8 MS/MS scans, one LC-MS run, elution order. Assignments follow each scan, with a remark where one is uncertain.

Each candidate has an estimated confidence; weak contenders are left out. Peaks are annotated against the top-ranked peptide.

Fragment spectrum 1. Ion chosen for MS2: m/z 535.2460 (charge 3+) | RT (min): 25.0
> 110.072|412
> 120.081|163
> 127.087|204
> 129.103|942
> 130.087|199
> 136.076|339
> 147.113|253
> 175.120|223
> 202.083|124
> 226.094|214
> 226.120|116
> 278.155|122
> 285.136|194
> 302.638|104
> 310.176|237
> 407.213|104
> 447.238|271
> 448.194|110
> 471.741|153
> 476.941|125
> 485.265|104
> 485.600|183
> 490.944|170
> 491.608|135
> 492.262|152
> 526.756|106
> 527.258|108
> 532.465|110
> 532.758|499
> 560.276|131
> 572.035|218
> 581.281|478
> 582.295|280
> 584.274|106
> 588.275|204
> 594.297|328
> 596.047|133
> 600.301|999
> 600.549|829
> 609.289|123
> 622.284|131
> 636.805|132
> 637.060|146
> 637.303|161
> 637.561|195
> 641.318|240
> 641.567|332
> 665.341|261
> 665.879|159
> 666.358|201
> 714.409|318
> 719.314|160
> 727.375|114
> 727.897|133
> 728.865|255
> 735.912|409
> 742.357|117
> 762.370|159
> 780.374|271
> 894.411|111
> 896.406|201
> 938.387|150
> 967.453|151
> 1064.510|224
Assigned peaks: 147.113: y1, 310.176: y2, 447.238: y3, 594.297: y4, 665.341: y5, 780.374: y6, 894.411: y7, 622.284: b5, 938.387: b8, 129.103: y1-H2O, 130.087: y1-NH3, 302.638: b5-H2O^2+, 110.072: immonium H, 120.081: immonium F, 136.076: immonium Y
Sequences that fit:
1. KYNSESNDAFHYK at M+1 (99%)
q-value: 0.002 | Protein: T-kininogen 1-like (LOC110088341, A0A6J0V005) | Position in protein: 268-280

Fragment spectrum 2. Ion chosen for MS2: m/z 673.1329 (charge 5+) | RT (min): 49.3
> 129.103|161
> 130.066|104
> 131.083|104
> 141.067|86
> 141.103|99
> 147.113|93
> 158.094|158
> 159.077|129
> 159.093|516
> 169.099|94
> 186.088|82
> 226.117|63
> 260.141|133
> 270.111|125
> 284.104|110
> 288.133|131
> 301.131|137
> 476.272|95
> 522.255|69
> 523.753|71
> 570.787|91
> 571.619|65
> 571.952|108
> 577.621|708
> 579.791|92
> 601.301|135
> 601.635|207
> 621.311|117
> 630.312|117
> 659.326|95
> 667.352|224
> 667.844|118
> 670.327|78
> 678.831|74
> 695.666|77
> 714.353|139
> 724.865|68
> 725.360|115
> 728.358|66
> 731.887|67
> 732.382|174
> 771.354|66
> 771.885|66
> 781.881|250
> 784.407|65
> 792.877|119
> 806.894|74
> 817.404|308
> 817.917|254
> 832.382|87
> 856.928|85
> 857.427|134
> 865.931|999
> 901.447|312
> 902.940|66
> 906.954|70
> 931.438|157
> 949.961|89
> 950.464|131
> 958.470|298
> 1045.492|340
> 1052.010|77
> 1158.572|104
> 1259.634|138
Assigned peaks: 147.113: y1, 476.272: y4, 667.352: y12^2+, 724.865: y13^2+, 781.881: y14^2+, 817.404: y15^2+, 865.931: y16^2+, 577.621: y16^3+, 901.447: y17^2+, 601.301: y17^3+, 958.470: y18^2+, 159.077: b2, 832.382: b8, 931.438: b9, 1045.492: b10, 1158.572: b11, 579.791: b11^2+, 1259.634: b12, 129.103: y1-H2O, 130.066: y2-NH3^2+, 856.928: y16-H2O^2+, 949.961: y18-NH3^2+, 141.067: b2-H2O, 270.111: b3-H2O, 570.787: b11-H2O^2+, 621.311: b12-H2O^2+, 714.353: b13-H2O^2+, 806.894: b15-H2O^2+, 131.083: a2, 141.103: int(AP-CO), 158.094: int(NA-CO), 169.099: int(AP), 186.088: int(NA), 260.141: int(TW-CO), 288.133: int(TW), 301.131: int(WN), 159.093: immonium W, 601.635: y17^3+ isotope, 725.360: y13^2+ isotope, 857.427: y16-H2O^2+ isotope, 950.464: y18-NH3^2+ isotope
Sequences that fit:
1. ASEVSRDSVNLTWNAPANDGGSRVTHYTVEK at M+1 (95%)
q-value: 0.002 | Protein: Titin (TTN, A0ABM5EUM0) | Position in protein: 33205-33235

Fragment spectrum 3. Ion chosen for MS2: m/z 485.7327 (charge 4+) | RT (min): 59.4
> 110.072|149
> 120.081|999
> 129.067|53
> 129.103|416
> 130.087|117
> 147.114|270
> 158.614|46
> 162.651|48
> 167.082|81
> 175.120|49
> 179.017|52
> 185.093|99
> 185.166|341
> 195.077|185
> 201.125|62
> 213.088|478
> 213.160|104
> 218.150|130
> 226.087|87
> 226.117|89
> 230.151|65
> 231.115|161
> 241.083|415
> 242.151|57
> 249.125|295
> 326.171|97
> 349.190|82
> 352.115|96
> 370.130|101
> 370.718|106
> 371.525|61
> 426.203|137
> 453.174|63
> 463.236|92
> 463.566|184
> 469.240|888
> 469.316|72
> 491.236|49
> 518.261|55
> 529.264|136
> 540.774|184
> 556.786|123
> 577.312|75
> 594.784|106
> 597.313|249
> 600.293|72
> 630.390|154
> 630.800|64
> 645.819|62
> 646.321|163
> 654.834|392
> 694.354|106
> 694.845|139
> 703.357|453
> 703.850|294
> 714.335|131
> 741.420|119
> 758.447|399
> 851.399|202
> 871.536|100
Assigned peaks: 147.114: y1, 218.150: y2, 349.190: y3, 600.293: y5, 714.335: y6, 851.399: y7, 426.203: y7^2+, 540.774: y9^2+, 597.313: y10^2+, 654.834: y11^2+, 703.357: y12^2+, 469.240: y12^3+, 518.261: y13^3+, 129.103: y1-H2O, 130.087: y1-NH3, 201.125: y2-NH3, 645.819: y11-H2O^2+, 646.321: y11-NH3^2+, 694.354: y12-H2O^2+, 694.845: y12-NH3^2+, 241.083: b2-H2O, 370.130: b3-H2O, 185.093: int(PD-CO), 213.088: int(PD), 230.151: int(TK), 326.171: int(PDL), 110.072: immonium H, 120.081: immonium F
Sequences that fit:
1. EEEFPDLTKHNNHMAK (99%)
Protein: Creatine kinase M-type (CKM, A0A6J0T6F6) | Position in protein: 17-32

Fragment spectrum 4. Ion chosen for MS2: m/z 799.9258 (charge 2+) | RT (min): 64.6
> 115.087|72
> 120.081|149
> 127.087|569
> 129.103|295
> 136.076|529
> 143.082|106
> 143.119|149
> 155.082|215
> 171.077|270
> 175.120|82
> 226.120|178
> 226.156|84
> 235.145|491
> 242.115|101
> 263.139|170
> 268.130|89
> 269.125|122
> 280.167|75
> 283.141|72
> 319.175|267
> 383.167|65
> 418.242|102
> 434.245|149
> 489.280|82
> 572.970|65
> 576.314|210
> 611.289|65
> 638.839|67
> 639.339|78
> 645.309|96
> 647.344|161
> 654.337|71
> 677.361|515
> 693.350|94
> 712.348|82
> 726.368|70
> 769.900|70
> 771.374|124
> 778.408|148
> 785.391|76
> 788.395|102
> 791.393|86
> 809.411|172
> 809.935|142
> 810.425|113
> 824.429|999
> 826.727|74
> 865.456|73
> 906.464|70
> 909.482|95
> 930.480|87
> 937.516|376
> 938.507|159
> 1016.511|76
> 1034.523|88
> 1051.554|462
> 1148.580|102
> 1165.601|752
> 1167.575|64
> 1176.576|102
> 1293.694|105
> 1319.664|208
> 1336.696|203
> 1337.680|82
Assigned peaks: 175.120: y1, 319.175: y3, 418.242: y4, 489.280: y5, 576.314: y6, 677.361: y7, 824.429: y8, 937.516: y9, 1051.554: y10, 1165.601: y11, 1336.696: y12, 263.139: b2, 434.245: b3, 1337.680: b12, 1034.523: y10-NH3, 1148.580: y11-NH3, 645.309: b5-NH3, 1319.664: b12-H2O, 235.145: a2, 120.081: immonium F, 136.076: immonium Y
Sequences that fit:
1. YVK[+43.0058]NNLFTSAVGSR (90%)
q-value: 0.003 | Protein: Collagen alpha-3(VI) chain isoform X2 (COL6A3, A0A6J0UD58) | Position in protein: 530-543

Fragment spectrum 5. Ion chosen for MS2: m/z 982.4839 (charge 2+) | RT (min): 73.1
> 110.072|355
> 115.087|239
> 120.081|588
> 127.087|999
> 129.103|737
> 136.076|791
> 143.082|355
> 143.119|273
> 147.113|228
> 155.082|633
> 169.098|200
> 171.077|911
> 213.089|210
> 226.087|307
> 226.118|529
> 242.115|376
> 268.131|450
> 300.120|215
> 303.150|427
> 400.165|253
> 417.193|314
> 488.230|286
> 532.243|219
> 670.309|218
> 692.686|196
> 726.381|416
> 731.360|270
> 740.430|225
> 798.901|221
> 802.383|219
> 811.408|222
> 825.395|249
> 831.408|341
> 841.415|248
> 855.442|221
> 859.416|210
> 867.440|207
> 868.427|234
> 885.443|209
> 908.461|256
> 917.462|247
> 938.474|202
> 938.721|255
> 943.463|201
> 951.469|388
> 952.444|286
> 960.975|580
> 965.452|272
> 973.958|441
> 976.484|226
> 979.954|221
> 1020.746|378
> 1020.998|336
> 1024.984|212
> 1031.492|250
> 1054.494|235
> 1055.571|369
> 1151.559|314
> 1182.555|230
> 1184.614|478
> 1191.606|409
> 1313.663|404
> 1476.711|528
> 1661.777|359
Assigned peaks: 147.113: y1, 740.430: y6, 855.442: y7, 1055.571: y9, 1184.614: y10, 1313.663: y11, 1476.711: y12, 1661.777: y14, 831.408: y14^2+, 303.150: b2, 417.193: b3, 488.230: b4, 129.103: y1-H2O, 400.165: b3-NH3, 973.958: prec-NH3^2+, 110.072: immonium H, 136.076: immonium Y
Sequences that fit:
1. MK[+43.0058]NAYEESLDHLETLK (85%)
2. another sequence or form (15%)

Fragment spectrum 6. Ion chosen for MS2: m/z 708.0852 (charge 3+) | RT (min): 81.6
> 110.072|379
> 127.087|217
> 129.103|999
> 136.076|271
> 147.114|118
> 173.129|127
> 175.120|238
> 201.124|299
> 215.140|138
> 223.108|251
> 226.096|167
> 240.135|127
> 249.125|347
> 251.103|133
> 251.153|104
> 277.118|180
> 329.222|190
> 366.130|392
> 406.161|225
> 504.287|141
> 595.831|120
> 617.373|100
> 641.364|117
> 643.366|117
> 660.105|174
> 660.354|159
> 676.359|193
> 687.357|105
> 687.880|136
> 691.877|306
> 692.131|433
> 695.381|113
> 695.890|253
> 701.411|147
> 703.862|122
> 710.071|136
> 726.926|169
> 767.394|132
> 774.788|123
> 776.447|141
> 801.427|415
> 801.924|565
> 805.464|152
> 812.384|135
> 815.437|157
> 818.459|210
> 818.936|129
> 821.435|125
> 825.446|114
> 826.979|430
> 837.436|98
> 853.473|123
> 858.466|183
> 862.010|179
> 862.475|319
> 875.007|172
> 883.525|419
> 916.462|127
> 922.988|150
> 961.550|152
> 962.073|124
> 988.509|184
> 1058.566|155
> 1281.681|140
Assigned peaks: 175.120: y1, 641.364: y12^2+, 726.926: y13^2+, 776.447: y14^2+, 826.979: y15^2+, 883.525: y16^2+, 961.550: y18^2+, 201.124: b2, 818.459: y15-NH3^2+, 875.007: y16-NH3^2+, 240.135: b3-H2O, 173.129: a2
Sequences that fit:
1. LSGVLTVK[+43.0058]AGEPIRIEAGLR (35%)
2. another sequence or form (65%)

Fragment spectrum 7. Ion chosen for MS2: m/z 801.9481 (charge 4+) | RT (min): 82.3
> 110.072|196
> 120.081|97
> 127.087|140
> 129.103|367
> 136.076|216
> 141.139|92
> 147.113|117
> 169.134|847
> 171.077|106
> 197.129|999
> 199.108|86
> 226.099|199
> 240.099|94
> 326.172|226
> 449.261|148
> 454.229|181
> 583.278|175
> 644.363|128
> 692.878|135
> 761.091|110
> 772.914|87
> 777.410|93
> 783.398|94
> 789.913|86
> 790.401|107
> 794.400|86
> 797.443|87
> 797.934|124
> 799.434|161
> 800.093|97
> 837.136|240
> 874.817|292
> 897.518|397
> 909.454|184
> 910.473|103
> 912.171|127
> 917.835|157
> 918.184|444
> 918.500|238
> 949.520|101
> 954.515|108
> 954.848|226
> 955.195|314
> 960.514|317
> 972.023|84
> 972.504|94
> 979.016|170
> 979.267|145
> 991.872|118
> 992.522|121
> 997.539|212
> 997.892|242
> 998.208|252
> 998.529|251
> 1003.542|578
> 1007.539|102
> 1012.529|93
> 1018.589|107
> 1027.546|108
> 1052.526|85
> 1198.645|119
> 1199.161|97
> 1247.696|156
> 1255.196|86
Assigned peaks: 147.113: y1, 1018.589: y9, 1247.696: y11, 692.878: y12^2+, 761.091: y20^3+, 1198.645: y21^2+, 799.434: y21^3+, 1255.196: y22^2+, 837.136: y22^3+, 874.817: y23^3+, 917.835: y24^3+, 960.514: y25^3+, 1003.542: y26^3+, 197.129: b2, 326.172: b3, 454.229: b4, 583.278: b5, 129.103: y1-H2O, 169.134: a2, 797.443: prec-H2O^4+, 110.072: immonium H
Sequences that fit:
1. [+26.0157]-VAEQELLDASERVQLLHTQNTSLINTKK (35%)
2. another sequence or form (65%)

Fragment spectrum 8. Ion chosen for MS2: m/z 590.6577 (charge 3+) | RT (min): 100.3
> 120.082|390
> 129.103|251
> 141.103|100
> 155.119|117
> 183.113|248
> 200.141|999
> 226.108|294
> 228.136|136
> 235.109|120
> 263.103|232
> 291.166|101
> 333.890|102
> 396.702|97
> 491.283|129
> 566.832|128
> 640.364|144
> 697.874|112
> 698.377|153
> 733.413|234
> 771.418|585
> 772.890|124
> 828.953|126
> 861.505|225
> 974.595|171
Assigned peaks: 291.166: y3, 491.283: y5, 733.413: y7, 861.505: y8, 974.595: y9, 566.832: y11^2+, 640.364: y12^2+, 697.874: y13^2+, 771.418: y14^2+, 228.136: b2, 129.103: y1-H2O, 200.141: a2, 235.109: int(FS), 263.103: int(FD), 120.082: immonium F, 698.377: y13^2+ isotope
Sequences that fit:
1. NIFDFSALKELLSGSK at M+1 (99%)
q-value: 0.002 | Protein: Phosphoglucomutase-1 isoform X2 (PGM1, A0A6J0URR4) | Position in protein: 205-220

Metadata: Organisms in this study: Anolis carolinensis and Pogona vitticeps. The study tests whether genes linked to claws (hair keratin homologs and epidermal differentiation complex genes EDYM1 and EDCCs) are expressed as proteins in lizard claws. Claws or claw-bearing toes and skin of the green anole and bearded dragon were compared by shotgun proteomics. Sample conditions: material: back skin. Proteins were subjected to digestion with trypsin. The spectra come from Orbitrap Exploris 480, and fragmentation was by HCD.